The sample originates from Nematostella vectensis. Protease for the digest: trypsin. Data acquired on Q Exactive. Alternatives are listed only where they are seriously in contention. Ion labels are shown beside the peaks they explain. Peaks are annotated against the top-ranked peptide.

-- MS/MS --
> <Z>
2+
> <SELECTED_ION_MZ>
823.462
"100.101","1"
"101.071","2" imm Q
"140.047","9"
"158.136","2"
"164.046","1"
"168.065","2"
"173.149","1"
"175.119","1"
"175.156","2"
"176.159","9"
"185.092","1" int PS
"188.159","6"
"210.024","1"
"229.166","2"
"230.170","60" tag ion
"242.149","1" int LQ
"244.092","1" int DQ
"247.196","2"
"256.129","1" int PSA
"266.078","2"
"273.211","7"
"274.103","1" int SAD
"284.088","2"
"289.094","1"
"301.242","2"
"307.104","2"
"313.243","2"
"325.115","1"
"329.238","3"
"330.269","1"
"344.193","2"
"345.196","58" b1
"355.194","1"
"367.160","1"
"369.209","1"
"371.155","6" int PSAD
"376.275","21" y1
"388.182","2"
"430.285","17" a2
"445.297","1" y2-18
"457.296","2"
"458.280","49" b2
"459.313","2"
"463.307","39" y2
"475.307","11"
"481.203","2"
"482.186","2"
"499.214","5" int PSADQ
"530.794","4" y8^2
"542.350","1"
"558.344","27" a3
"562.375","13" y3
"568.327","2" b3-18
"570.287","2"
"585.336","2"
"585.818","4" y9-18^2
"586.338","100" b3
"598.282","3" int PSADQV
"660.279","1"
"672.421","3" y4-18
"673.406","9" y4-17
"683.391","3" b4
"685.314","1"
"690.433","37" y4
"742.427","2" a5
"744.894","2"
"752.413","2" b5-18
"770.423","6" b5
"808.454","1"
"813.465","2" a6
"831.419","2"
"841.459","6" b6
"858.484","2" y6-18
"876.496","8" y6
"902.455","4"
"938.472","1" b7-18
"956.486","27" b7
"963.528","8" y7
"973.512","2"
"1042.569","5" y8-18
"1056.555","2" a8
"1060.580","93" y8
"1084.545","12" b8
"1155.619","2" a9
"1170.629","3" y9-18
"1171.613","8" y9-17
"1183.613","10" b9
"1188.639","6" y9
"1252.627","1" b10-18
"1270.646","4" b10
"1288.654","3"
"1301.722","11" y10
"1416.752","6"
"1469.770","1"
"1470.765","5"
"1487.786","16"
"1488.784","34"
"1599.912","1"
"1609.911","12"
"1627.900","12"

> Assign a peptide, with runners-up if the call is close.
(+229.16)-DLQPSADQVSK(+229.16)
ID confidence: confident

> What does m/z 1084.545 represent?
The peak at m/z 1084.545 is the ion b8, which here means the first 8 residues (DLQPSADQ), charge 1+.

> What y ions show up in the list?
y1, y2, y3, y4, y6, y7, y8, y9 and y10.